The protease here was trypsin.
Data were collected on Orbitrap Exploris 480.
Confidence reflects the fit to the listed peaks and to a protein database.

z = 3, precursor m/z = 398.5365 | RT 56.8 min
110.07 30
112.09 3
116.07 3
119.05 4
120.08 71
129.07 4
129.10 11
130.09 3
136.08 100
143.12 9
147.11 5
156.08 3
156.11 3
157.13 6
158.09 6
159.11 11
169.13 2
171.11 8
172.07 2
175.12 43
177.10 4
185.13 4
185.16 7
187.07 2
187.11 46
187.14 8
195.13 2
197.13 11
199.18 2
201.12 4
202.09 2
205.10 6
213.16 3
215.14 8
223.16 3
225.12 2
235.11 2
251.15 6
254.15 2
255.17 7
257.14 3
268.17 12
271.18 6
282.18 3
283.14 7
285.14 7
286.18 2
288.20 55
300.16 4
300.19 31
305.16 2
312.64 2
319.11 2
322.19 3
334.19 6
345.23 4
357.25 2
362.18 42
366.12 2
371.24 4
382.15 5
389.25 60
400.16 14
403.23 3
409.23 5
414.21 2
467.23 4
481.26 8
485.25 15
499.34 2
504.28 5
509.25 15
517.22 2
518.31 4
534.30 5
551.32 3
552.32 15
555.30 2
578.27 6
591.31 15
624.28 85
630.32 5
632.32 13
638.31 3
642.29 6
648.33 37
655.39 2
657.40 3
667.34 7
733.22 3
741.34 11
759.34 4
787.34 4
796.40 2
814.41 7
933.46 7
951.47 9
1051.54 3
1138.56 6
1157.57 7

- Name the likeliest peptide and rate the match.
  EIHFDYTLR
ID confidence: 99%

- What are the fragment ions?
  110.07 [imm(H)], 112.09 [imm(R-NH3)], 120.08 [imm(F)], 136.08 [imm(Y)], 158.09 [y1-NH3+], 175.12 [y1+], 195.13 [y3++], 215.14 [a2+], 223.16 [int IH-CO], 225.12 [b2-H2O+], 251.15 [int IH], 257.14 [int HF-CO], 271.18 [y2-NH3+], 285.14 [int HF], 288.20 [y2+], 312.64 [b5-H2O++], 362.18 [b3-H2O+], 371.24 [y3-H2O+], 389.25 [y3+], 400.16 [int HFD], 467.23 [y7-H2O++], 509.25 [b4-H2O+], 534.30 [y4-H2O+], 552.32 [y4+], 624.28 [b5-H2O+], 642.29 [b5+], 667.34 [y5+], 787.34 [b6-H2O+], 796.40 [y6-H2O+], 814.41 [y6+], 933.46 [y7-H2O+], 951.47 [y7+]

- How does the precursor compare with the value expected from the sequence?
  0.0 ppm, based on a calculated m/z of 398.5365.